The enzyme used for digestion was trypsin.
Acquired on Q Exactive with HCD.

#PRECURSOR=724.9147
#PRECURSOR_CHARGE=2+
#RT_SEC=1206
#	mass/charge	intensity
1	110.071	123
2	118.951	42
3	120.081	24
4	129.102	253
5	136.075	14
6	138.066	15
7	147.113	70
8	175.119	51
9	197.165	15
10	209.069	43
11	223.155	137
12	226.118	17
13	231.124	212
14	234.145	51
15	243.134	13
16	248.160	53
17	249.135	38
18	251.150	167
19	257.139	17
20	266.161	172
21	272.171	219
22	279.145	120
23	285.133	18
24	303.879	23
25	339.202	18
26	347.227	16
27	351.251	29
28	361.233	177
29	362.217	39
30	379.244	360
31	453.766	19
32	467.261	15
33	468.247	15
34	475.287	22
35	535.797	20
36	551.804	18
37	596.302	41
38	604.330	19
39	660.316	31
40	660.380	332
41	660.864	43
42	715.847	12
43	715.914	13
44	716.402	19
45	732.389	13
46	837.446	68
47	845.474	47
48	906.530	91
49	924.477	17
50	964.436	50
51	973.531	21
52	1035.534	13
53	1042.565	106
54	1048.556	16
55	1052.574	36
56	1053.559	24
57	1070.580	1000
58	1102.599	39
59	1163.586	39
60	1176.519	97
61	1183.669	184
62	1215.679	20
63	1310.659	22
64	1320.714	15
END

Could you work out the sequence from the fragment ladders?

Precursor (2+) at m/z 724.9147: neutral mass 1447.815 Da.

y series, read from the C-terminus, beginning at water plus a proton (19.018):
y1 147.113: +128.095 = K
y2 234.145: +87.032 = S
y3 347.227: +113.082 = L/I
y4 475.287: +128.060 = Q
y5 604.330: +129.043 = E
y6 732.389: +128.059 = Q
y7 845.474: +113.085 = L/I
y8 973.531: +128.057 = Q
y9 1070.580: +97.049 = P
y10 1183.669: +113.089 = L/I
y11 1320.714: +137.045 = H
From the last y ion up to MH+: 128.11 = K

From a start of one proton (1.007), the b ions read from the N-terminal end:
b2 266.161: +265.154 = possibly H + K (order not shown)
b3 379.244: +113.083 = L/I
b? 1102.599: +723.355 = an open gap
b? 1215.679: +113.080 = L/I
Last b -> MH+ - H2O (whole peptide): 215.13 = possibly K + S (order not shown)

With a calculated mass of 1447.815 Da, KHIPQLQEQLSK is the matched peptide. The steps do not tell L from I, so the letters chosen there are not shown by the ladders.

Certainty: 0.99
Peak labels:
110.071,immonium H
129.102,y1-H2O
147.113,y1
223.155,internal HI-CO
226.118,internal PQ
234.145,y2
249.135,b2-NH3
251.150,internal HI
266.161,b2
339.202,internal IPQ
347.227,y3
351.251,a3
361.233,b3-H2O
362.217,b3-NH3
379.244,b3
467.261,internal PQLQ
475.287,y4
535.797,y9²⁺
551.804,b9²⁺
596.302,internal PQLQE
604.330,y5
660.864,y11²⁺
715.914,precursor-H2O²⁺
716.402,precursor-NH3²⁺
732.389,y6
845.474,y7
973.531,y8
1052.574,y9-H2O
1053.559,y9-NH3
1070.580,y9
1102.599,b9
1183.669,y10
1215.679,b10
1320.714,y11